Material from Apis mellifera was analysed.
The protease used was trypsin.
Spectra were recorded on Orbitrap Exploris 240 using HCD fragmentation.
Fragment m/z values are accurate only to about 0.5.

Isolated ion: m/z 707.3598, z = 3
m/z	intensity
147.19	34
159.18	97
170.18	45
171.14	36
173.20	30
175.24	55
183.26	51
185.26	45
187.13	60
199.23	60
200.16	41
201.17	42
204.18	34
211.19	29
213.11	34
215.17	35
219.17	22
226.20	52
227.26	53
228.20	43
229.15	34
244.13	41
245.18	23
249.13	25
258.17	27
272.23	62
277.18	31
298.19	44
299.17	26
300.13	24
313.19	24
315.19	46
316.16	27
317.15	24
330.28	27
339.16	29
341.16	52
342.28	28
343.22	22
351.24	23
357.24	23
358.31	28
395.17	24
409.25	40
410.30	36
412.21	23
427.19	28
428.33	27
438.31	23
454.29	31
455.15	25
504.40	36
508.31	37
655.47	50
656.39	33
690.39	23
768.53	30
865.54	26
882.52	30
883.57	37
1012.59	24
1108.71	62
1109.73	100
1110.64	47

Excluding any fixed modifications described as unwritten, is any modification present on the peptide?
The answer is no.

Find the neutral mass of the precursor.
Applying (m/z − 1.00728) × 3 yields 2119.058 Da.

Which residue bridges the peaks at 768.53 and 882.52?
Subtraction gives 113.99, which matches the residue mass of asparagine (N) (114.04).

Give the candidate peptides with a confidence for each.
1) WQNLNENLPENLFVHPR - confident, 99%

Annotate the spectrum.
175.24,y1
272.23,y2
409.25,y3
508.31,y4
655.47,y5
768.53,y6
882.52,y7
1108.71,y9
315.19,b2
1012.59,b8
865.54,y7-NH3
412.21,b3-NH3
159.18,imm(W)

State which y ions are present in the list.
y1, y2, y3, y4, y5, y6, y7 and y9.

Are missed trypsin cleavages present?
None present.

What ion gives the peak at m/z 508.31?
m/z 508.31: y4, the last 4 residues (VHPR), charge 1+.